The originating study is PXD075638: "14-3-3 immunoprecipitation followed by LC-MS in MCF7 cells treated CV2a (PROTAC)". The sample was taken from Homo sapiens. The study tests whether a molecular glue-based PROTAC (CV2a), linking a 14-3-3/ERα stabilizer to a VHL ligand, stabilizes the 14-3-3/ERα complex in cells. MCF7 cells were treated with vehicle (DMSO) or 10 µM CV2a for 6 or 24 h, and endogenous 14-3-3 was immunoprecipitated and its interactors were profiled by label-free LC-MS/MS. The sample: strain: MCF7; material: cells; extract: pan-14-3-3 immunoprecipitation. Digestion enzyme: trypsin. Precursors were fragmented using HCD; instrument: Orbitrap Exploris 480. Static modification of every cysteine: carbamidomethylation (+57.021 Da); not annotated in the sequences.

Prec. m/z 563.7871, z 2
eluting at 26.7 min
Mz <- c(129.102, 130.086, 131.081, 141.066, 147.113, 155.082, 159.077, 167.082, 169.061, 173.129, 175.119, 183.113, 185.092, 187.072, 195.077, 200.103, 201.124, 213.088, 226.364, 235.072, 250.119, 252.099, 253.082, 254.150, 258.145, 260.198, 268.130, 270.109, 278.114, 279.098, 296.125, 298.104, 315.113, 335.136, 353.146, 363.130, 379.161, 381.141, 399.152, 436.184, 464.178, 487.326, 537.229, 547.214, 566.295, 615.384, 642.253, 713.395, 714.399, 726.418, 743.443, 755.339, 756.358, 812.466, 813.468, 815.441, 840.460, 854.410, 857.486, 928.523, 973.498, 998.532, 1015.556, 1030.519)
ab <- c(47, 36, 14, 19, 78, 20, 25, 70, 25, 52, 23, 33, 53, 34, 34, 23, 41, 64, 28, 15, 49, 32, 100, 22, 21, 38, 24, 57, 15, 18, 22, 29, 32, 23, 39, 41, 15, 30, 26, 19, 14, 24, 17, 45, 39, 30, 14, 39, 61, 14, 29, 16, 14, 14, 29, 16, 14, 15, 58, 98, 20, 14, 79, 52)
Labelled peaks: b_2 at 155.08; y_1 at 175.12; b_3 at 315.11; y_6 at 713.40; y_7 at 812.47
Sequences that fit:
1) PGCVAELQPR | possible, 55%
Measured neutral mass: 1125.560 Da